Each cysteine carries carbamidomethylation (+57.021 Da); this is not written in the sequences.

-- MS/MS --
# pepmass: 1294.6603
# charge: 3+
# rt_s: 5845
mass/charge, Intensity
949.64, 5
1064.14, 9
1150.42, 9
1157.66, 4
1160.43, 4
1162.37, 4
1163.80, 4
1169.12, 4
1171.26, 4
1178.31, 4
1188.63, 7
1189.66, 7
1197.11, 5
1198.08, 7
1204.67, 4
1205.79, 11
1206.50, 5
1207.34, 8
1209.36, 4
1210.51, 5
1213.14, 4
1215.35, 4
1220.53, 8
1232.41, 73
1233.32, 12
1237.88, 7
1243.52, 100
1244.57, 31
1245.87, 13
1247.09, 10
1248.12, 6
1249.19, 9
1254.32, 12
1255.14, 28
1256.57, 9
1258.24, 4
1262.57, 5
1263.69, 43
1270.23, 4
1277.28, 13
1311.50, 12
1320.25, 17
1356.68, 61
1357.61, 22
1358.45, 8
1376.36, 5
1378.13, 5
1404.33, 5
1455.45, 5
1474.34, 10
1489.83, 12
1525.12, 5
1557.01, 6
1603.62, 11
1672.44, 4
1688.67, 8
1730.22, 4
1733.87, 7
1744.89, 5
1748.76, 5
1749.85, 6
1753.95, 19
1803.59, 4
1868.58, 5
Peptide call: DSEDVYNLKNPTLFIFAENDTVIPLEQVSTLTQK
P(correct): 90%
Close rivals: nothing close
Calculated mass: 3880.9622 Da
Share of listed intensity explained: 49%
Precursor neutral mass: 3880.959 Da
Explained peaks:
| m/z | ion |
|---|---|
| 1243.52 | y11 |
| 1356.68 | y12 |
| 1197.11 | y21^2 |
| 1256.57 | y33^3 |
| 1064.14 | b9 |
| 1263.69 | b22^2 |
| 1320.25 | b23^2 |
| 1489.83 | b26^2 |
| 1603.62 | b28^2 |
| 1753.95 | b31^2 |
| 1160.43 | b10-H2O |
| 1150.42 | a10 |
| 1311.50 | b23-NH3^2 or b23-H2O^2 |
| 1688.67 | b30-H2O^2 or b30-NH3^2 |
| 1244.57 | y11 13C |
| 1357.61 | y12 13C |

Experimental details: Protease: trypsin. Fragmentation: CID. Fragment masses are of low resolution, good to about 0.5 m/z.